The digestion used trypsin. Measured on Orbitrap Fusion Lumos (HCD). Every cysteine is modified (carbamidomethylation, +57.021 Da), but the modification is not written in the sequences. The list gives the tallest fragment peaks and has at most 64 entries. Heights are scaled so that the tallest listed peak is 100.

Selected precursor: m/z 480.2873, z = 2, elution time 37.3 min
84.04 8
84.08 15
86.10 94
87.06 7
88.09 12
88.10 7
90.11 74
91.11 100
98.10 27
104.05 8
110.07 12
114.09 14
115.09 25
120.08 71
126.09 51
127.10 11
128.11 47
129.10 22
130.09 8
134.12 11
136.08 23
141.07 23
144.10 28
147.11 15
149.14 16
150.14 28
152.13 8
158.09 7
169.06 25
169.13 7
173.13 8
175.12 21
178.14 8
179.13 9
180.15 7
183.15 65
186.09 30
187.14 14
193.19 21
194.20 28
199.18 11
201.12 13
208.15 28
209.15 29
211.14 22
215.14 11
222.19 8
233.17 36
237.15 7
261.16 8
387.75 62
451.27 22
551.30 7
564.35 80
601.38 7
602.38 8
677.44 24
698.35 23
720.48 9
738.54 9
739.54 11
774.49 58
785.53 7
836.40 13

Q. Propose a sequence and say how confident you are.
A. ANPILYIR, 0.98

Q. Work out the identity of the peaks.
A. 86.10 -> imm L/I | 87.06 -> imm N | 136.08 -> imm Y | 158.09 -> a2+ | 169.06 -> b2-NH3+ | 175.12 -> y1+ | 186.09 -> b2+ | 387.75 -> y6++ | 451.27 -> y3+ | 564.35 -> y4+ | 677.44 -> y5+ | 774.49 -> y6+

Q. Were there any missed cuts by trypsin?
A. Count: 0.

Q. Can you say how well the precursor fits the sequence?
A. Expected m/z 480.2873; deviation 0.0 ppm.